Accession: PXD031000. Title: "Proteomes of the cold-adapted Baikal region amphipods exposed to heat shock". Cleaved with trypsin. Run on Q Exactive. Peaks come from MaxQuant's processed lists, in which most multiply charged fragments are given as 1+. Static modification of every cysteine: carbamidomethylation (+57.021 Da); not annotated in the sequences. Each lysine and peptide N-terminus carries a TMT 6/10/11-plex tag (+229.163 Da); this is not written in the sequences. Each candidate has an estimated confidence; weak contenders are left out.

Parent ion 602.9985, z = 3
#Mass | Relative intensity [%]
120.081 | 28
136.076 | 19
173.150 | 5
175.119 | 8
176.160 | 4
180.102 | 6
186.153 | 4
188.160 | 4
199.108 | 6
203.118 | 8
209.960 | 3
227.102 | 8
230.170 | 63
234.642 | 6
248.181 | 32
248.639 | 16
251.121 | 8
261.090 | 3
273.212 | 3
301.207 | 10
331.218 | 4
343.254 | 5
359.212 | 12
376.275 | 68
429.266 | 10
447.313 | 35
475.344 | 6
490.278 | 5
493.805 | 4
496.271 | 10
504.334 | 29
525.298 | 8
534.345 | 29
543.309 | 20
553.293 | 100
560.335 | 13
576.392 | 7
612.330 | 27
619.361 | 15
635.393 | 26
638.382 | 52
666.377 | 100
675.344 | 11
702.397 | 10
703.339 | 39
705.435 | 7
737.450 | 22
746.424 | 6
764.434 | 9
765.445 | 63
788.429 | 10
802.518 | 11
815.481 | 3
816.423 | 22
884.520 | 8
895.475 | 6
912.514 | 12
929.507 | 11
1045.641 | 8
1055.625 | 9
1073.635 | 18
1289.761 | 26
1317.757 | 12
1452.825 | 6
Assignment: EHGLVFMETSAK
Match confidence: 99%
Not ruled out: none
Mods: only the fixed ones | Formula: C75[13C]8H133N17[15N]2O23S | Neutral mass: 1805.974 Da | Order not fixed by the main ion series: none
Assignments:
ion	m/z
F immonium	120.08
tag ion	230.17
b2^2	248.64
int(ME)	261.09
a1	331.22
b1	359.21
y1	376.28
y2	447.31
b2	496.27
a3	525.30
y3	534.35
b3	553.29
y4	635.39
a4	638.38
b4	666.38
a5	737.45
y5-H2O	746.42
y5	764.43
b5	765.45
a6	884.52
y6	895.48
b6	912.51